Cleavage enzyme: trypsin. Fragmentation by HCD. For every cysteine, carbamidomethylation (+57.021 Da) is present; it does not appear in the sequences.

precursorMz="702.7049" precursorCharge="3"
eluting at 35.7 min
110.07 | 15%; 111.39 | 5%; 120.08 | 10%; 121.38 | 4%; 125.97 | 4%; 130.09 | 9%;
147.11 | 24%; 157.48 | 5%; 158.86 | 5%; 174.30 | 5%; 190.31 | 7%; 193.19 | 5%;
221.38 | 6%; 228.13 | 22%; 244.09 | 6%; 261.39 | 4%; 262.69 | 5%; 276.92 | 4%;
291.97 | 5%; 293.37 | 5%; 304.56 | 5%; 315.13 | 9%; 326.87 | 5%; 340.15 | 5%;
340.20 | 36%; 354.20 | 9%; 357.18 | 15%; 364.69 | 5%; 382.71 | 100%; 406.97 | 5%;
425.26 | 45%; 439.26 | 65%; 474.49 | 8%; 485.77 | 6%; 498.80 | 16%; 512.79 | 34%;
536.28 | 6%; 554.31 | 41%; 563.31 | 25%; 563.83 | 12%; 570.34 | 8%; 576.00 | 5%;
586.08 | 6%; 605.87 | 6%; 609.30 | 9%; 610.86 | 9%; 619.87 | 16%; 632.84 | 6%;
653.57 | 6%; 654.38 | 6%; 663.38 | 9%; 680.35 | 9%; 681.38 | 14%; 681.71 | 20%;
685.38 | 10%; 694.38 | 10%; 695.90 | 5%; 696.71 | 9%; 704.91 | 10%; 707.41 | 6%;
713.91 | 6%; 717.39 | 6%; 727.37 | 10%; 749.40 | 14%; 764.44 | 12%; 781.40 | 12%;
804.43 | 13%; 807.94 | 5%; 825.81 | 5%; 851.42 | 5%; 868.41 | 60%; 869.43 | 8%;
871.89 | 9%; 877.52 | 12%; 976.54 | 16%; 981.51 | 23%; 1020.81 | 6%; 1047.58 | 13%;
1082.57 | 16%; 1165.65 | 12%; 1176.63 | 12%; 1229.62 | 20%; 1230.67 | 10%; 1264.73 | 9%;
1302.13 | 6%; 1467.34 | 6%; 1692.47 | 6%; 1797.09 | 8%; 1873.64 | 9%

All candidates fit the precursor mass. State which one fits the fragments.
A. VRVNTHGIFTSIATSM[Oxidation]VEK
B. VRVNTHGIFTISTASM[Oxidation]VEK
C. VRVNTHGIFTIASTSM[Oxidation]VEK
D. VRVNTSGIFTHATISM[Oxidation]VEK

B fits best. Per candidate, the matched b and y ions number 13 for A, 16 for B, 14 for C and 4 for D.

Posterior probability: 99%
Peak identities: 147.11 [y1], 609.30 [y5], 680.35 [y6], 781.40 [y7], 868.41 [y8], 981.51 [y9], 1229.62 [y11], 570.34 [b5], 707.41 [b6], 354.20 [b6^2], 764.44 [b7], 382.71 [b7^2], 877.52 [b8], 439.26 [b8^2], 512.79 [b9^2], 563.31 [b10^2], 619.87 [b11^2], 663.38 [b12^2], 713.91 [b13^2], 749.40 [b14^2], 130.09 [y1-NH3], 120.08 [b2-NH3^2], 554.31 [b10-H2O^2], 610.86 [b11-H2O^2], 654.38 [b12-H2O^2], 704.91 [b13-H2O^2], 681.38 [precursor-CH4SO^3], 696.71 [precursor-H2O^3], 110.07 [imm(H)], 681.71 [precursor-CH4SO^3 M+1]